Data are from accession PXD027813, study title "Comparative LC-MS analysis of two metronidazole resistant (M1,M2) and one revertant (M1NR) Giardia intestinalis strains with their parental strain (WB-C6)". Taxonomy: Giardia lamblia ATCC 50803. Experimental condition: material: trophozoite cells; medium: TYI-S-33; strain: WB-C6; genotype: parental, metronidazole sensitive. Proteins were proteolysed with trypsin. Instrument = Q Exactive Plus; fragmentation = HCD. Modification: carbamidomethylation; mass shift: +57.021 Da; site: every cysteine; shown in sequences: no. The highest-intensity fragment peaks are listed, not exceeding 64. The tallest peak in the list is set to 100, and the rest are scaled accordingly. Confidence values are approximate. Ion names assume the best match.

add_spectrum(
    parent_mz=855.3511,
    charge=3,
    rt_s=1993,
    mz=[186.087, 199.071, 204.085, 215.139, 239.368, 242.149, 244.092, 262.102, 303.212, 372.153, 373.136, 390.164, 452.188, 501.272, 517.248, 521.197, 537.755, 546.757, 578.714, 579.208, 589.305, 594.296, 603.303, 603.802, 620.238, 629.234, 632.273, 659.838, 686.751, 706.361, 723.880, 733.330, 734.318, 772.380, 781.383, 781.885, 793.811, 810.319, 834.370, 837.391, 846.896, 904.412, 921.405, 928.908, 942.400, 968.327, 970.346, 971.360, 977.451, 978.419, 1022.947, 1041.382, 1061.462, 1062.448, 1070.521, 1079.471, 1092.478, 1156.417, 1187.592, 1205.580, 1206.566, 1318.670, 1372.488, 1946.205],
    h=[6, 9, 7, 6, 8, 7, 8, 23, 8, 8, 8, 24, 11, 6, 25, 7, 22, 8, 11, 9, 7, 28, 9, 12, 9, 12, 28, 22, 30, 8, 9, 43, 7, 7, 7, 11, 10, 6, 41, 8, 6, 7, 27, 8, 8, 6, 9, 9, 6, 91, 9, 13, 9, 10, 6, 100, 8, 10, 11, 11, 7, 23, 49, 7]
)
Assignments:
517.248: y4
632.273: y5 +D
834.370: y7 +TT
921.405: y8 +S
978.419: y9 +G
1079.471: y10 +T
186.087: b2 +NA
452.188: b4 +EH
810.319: b7 +PCT
970.346: b8 +C
1041.382: b9 +A
521.197: b9²⁺
1156.417: b10 +D
578.714: b10²⁺
629.234: b11²⁺ +T
1372.488: b12 +D
686.751: b12²⁺
793.811: b14²⁺ +IT
1061.462: y10-H2O
1062.448: y10-NH3
215.139: IT internal
Proposed peptides: {"NAEHPCTCADTDITGSTTDNNNR": "99%"}
Mods: only the fixed ones
Error: +0.6 ppm
Backbone bonds with an ion: 14 of 22
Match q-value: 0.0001
Organism: Giardia intestinalis
Neutral mass: 2563.031 Da